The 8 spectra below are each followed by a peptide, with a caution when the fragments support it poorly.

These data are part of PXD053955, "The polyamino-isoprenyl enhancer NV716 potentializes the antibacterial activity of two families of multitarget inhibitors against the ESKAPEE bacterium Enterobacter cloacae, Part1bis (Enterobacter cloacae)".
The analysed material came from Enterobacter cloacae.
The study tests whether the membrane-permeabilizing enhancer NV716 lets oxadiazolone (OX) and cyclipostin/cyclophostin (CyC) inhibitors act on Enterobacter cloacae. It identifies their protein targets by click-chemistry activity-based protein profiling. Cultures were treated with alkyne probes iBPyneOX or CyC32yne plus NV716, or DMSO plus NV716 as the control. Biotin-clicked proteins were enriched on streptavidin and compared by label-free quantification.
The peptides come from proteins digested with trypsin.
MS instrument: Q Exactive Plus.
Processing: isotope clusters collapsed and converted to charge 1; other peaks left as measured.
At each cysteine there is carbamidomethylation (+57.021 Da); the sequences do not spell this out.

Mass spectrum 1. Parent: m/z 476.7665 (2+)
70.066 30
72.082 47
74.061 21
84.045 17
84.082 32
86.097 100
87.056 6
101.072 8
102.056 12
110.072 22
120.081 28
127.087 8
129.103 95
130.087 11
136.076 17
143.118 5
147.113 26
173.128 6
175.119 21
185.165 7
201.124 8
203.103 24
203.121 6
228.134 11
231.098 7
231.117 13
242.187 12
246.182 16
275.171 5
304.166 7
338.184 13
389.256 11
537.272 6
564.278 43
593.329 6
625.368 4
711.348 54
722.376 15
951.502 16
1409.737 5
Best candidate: LKFPEYR (80%)
Ions assigned:
175.119: y(1)
338.184: y(2)
564.278: y(4)
711.348: y(5)
242.187: b(2)
389.256: b(3)
70.066: immonium P
84.045: immonium E-H2O
84.082: immonium K-NH3
86.097: immonium L/I
102.056: immonium E
120.081: immonium F
136.076: immonium Y

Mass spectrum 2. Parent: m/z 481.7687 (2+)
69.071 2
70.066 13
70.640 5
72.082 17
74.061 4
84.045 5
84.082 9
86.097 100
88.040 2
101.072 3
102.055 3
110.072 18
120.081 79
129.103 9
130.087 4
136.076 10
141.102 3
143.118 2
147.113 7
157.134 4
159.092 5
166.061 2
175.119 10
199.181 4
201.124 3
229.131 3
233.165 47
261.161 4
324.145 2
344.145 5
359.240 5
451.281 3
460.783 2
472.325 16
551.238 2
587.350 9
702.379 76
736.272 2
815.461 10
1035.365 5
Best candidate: FIDDLIAR (99%)
Share of listed intensity explained: 71% | Backbone bonds with an ion: 6 of 7
Ions assigned:
175.119: y(1)
359.240: y(3)
472.325: y(4)
587.350: y(5)
702.379: y(6)
815.461: y(7)
261.161: b(2)
229.131: y(2)-NH3
233.165: a(2)
344.145: int IDD
86.097: immonium L/I
88.040: immonium D
120.081: immonium F

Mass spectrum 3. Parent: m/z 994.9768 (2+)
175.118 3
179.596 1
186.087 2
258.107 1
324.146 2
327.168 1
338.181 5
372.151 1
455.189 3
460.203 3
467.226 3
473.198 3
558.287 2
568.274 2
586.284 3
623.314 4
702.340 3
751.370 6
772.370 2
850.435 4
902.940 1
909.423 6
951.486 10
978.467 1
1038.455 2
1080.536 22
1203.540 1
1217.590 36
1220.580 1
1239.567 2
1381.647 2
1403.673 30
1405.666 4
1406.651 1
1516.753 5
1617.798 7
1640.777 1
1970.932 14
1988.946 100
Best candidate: GGAADTIWHETVQGVEYR (99%)
Share of listed intensity explained: 91% | Backbone bonds with an ion: 13 of 17
Ions assigned:
175.118: y(1)
338.181: y(2)
467.226: y(3)
623.314: y(5)
751.370: y(6)
850.435: y(7)
951.486: y(8)
1080.536: y(9)
1217.590: y(10)
1403.673: y(11)
702.340: y(11)^2
1516.753: y(12)
1617.798: y(13)
186.087: b(3)
372.151: b(5)
473.198: b(6)
586.284: b(7)
772.370: b(8)
909.423: b(9)
1038.455: b(10)
455.189: b(6)-H2O
568.274: b(7)-H2O
1220.580: b(12)-H2O
1405.666: b(14)-H2O
1406.651: b(14)-NH3
558.287: a(7)
1988.946: precursor
258.107: int AAD
324.146: int WH

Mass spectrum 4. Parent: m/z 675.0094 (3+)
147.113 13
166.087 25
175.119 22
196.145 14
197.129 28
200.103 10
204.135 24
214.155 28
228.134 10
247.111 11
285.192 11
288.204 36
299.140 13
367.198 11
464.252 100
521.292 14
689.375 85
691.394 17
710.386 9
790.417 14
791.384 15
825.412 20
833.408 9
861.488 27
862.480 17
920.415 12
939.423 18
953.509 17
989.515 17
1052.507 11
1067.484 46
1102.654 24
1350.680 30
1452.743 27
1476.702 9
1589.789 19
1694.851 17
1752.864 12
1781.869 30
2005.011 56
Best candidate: QLSGGQGAEELKDFVPYGK (99%)
Share of listed intensity explained: 35% | Backbone bonds with an ion: 10 of 18
Ions assigned:
147.113: y(1)
204.135: y(2)
367.198: y(3)
464.252: y(4)
710.386: y(6)
825.412: y(7)
953.509: y(8)
1452.743: y(13)
1694.851: y(16)
1781.869: y(17)
939.423: b(10)-H2O
1052.507: b(11)-H2O
214.155: a(2)

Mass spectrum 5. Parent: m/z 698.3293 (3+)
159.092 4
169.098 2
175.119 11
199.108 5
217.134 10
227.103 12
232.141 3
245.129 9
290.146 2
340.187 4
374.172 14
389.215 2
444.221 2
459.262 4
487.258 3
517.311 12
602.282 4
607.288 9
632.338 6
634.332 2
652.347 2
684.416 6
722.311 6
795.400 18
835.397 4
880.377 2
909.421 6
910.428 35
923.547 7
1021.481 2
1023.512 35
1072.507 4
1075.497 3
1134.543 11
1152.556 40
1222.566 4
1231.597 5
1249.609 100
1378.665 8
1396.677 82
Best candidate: HNVSLTYEQWLDYPDGR (90%)
Share of listed intensity explained: 10% | Backbone bonds with an ion: 8 of 16
Ions assigned:
175.119: y(1)
232.141: y(2)
444.221: y(4)
607.288: y(5)
722.311: y(6)
835.397: y(7)
1021.481: y(8)
652.347: b(6)
1072.507: b(9)
634.332: b(6)-H2O
159.092: immonium W

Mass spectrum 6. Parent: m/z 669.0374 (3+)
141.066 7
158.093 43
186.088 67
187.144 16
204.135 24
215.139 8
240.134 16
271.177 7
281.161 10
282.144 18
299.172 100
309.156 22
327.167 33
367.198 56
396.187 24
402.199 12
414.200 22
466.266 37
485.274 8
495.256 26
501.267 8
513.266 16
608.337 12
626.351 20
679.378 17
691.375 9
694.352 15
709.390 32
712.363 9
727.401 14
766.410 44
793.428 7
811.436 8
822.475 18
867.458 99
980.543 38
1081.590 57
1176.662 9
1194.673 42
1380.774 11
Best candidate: NAIPTQSVLTITSNVVYGK (99%)
Share of listed intensity explained: 83% | Backbone bonds with an ion: 13 of 18
Ions assigned:
204.135: y(2)
367.198: y(3)
466.266: y(4)
679.378: y(6)
766.410: y(7)
867.458: y(8)
980.543: y(9)
1081.590: y(10)
1194.673: y(11)
1380.774: y(13)
186.088: b(2)
299.172: b(3)
712.363: b(7)
811.436: b(8)
1176.662: y(11)-H2O
281.161: b(3)-H2O
282.144: b(3)-NH3
694.352: b(7)-H2O
793.428: b(8)-H2O
158.093: a(2)
271.177: a(3)
187.144: int LT-CO
215.139: int LT
309.156: int PTQ-H2O
327.167: int PTQ
402.199: int TSNV
414.200: int PTQS
513.266: int PTQSV
626.351: int PTQSVL

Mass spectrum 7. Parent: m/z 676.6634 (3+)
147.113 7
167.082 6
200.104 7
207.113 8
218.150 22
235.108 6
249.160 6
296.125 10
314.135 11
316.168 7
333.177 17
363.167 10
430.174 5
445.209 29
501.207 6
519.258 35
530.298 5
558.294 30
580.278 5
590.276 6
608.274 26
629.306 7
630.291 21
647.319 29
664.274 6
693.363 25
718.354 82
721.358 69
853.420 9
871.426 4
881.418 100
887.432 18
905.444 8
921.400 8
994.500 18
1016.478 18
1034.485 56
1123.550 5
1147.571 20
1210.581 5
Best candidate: YPAFEIPSEIYAQWDAK (98%)
Share of listed intensity explained: 94% | Backbone bonds with an ion: 12 of 16
Ions assigned:
147.113: y(1)
218.150: y(2)
333.177: y(3)
519.258: y(4)
647.319: y(5)
718.354: y(6)
881.418: y(7)
994.500: y(8)
1123.550: y(9)
1210.581: y(10)
608.274: b(5)
721.358: b(6)
905.444: b(8)
1034.485: b(9)
1147.571: b(10)
629.306: y(5)-H2O
630.291: y(5)-NH3
887.432: b(8)-H2O
1016.478: b(9)-H2O
580.278: a(5)
693.363: a(6)
200.104: int AQ
207.113: int YA-CO
235.108: int YA
296.125: int PSE-H2O
314.135: int PSE
316.168: int PAF
363.167: int YAQ
430.174: int QWD
445.209: int PAFE
501.207: int AQWD
558.294: int PAFEI

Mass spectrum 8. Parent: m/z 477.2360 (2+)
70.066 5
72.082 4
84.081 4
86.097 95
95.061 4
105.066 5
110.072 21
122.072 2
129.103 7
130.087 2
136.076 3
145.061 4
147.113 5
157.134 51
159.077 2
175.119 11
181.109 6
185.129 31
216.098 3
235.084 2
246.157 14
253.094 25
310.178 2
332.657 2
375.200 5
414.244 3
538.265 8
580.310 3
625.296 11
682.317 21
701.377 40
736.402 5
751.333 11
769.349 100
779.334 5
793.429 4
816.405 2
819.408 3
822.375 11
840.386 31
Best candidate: LASGSYEAR (99%)
Share of listed intensity explained: 72% | Backbone bonds with an ion: 8 of 8
Ions assigned:
175.119: y(1)
246.157: y(2)
375.200: y(3)
538.265: y(4)
625.296: y(5)
682.317: y(6)
769.349: y(7)
840.386: y(8)
185.129: b(2)
332.657: y(6)-H2O^2
751.333: y(7)-H2O
822.375: y(8)-H2O
157.134: a(2)
145.061: int SG
159.077: int AS
216.098: int ASG
86.097: immonium L/I
136.076: immonium Y